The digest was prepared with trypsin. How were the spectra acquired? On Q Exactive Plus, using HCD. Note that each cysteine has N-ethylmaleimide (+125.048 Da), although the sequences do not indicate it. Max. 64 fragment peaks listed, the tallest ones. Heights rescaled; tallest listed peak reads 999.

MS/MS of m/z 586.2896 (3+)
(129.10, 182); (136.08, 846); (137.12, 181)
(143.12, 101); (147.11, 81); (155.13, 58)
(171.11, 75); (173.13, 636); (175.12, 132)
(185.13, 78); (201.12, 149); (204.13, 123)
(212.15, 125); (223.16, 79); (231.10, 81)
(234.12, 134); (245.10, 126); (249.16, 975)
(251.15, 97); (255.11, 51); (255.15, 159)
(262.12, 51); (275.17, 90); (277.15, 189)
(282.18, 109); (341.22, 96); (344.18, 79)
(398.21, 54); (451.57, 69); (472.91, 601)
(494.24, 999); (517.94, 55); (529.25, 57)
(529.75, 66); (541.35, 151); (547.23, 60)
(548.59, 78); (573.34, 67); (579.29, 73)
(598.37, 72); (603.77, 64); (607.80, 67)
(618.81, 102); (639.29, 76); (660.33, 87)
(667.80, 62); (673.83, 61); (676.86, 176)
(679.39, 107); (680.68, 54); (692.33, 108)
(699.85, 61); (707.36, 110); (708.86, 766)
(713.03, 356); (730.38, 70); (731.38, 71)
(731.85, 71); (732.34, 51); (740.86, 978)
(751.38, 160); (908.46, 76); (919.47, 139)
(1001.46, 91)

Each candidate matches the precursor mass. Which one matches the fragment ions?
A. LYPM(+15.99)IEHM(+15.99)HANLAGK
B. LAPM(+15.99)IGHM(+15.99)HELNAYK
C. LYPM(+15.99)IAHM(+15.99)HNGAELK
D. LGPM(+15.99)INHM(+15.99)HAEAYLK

Candidate A.

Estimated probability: 99%
Assigned peaks: 129.10 (y1-H2O); 136.08 (imm(Y)); 147.11 (y1); 204.13 (y2); 249.16 (a2); 275.17 (y3); 277.15 (b2); 494.24 (y13^3+); 548.59 (y14^3+); 573.34 (y6); 618.81 (y11^2+); 660.33 (y12-CH4SO^2+); 692.33 (y12^2+); 708.86 (y13-CH4SO^2+); 731.85 (y13-H2O^2+); 732.34 (y13-NH3^2+); 740.86 (y13^2+)